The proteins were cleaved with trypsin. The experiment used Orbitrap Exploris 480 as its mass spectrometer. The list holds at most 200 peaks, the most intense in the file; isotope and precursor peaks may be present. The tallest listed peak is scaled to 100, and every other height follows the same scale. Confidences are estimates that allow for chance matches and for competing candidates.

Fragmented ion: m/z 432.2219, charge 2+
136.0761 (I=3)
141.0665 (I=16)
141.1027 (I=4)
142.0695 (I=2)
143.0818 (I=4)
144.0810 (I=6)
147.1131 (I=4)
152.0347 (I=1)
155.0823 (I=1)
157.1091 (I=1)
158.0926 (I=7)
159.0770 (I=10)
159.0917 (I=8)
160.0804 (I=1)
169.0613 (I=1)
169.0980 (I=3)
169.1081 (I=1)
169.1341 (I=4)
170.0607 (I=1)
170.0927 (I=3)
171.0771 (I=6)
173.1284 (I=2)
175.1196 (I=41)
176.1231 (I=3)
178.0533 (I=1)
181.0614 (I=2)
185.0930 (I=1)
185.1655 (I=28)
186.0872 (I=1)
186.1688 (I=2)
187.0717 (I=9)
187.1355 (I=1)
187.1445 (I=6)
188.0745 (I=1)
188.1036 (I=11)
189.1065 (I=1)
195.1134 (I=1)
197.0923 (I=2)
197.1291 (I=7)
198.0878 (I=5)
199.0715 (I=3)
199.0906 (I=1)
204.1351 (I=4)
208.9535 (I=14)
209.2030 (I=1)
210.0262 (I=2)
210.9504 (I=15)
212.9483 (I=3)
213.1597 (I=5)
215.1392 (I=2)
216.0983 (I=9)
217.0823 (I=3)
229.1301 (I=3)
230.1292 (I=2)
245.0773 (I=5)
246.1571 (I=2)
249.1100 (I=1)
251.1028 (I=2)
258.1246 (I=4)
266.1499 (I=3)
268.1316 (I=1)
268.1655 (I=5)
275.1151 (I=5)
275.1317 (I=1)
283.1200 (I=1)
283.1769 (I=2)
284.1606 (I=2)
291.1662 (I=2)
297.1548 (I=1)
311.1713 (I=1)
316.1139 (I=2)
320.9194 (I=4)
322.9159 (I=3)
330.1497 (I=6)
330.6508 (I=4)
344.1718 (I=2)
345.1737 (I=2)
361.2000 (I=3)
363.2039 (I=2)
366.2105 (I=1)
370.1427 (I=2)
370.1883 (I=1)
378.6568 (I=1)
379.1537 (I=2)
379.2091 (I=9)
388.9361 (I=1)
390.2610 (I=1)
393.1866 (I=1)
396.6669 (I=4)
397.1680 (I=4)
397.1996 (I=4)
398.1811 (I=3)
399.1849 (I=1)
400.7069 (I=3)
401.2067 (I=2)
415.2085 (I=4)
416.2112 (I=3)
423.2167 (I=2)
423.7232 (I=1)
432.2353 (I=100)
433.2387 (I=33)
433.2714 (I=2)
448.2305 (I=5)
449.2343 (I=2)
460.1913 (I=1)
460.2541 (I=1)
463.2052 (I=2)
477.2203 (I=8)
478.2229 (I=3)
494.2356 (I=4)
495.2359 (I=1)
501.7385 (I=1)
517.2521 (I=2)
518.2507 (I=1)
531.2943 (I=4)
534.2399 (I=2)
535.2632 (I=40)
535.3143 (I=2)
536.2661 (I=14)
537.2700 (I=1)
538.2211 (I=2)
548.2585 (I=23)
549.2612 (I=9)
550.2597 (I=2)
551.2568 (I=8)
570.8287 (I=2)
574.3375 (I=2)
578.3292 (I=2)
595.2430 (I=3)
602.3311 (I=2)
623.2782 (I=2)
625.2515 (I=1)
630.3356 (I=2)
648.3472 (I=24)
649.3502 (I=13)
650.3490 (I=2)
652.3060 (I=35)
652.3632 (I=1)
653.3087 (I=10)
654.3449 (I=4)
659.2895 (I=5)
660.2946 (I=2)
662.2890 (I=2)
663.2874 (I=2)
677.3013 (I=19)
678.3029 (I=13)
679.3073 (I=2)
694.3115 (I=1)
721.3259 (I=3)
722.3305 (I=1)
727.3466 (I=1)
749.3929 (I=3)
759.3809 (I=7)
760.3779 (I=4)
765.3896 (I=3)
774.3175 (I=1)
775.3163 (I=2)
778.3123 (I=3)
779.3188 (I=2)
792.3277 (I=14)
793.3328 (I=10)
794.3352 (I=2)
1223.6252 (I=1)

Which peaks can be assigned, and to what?
157.1091 (y1-H2O); 158.0926 (y1-NH3); 159.0917 (Imm-W); 175.1196 (y1); 176.1231 (y1 13C); 188.1036 (a2); 189.1065 (a2 13C); 198.0878 (b2-H2O); 199.0715 (b2-NH3); 199.0906 (b2-H2O 13C); 216.0983 (b2); 268.1316 (y4^2+); 311.1713 (b3-H2O); 344.1718 (y2-NH3); 361.2000 (y2); 423.2167 (prec-H2O^2+); 448.2305 (y3); 449.2343 (y3 13C); 517.2521 (y4-H2O); 535.2632 (y4); 536.2661 (y4 13C); 537.2700 (y4 13C2); 630.3356 (y5-H2O); 648.3472 (y5); 649.3502 (y5 13C); 650.3490 (y5 13C2); 749.3929 (y6)

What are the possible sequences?
NTISSWR (confidence 99%)